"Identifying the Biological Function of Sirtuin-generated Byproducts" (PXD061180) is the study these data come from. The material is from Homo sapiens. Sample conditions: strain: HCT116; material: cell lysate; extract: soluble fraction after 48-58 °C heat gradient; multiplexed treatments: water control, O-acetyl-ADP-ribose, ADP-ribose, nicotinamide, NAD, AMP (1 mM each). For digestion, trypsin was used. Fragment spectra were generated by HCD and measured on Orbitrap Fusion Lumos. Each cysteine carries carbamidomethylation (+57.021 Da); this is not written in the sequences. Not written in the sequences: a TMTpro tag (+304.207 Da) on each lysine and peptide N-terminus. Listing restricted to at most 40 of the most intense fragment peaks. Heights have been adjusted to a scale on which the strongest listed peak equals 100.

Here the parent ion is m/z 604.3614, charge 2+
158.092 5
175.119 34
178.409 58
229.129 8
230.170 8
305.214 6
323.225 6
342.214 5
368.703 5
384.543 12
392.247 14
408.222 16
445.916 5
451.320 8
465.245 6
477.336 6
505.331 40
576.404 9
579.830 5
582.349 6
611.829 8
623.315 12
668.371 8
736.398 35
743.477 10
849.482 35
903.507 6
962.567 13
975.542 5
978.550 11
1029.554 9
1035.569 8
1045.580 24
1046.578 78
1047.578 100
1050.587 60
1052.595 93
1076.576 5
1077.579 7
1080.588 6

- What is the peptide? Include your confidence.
    CTGLLLAR: confident, 99%

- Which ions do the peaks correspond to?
  y1-NH3+ 158.092
y1+ 175.119
y2-NH3+ 229.129
cleaved tag 305.214
y3-NH3+ 342.214
b1+ 465.245
b3+ 623.315
b4+ 736.398
y7+ 743.477
b5+ 849.482
b6+ 962.567

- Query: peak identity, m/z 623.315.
  m/z 623.315 corresponds to b3+, i.e. the first 3 residues (CTG), charge 1+.

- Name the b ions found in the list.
  b1, b3, b4, b5 and b6.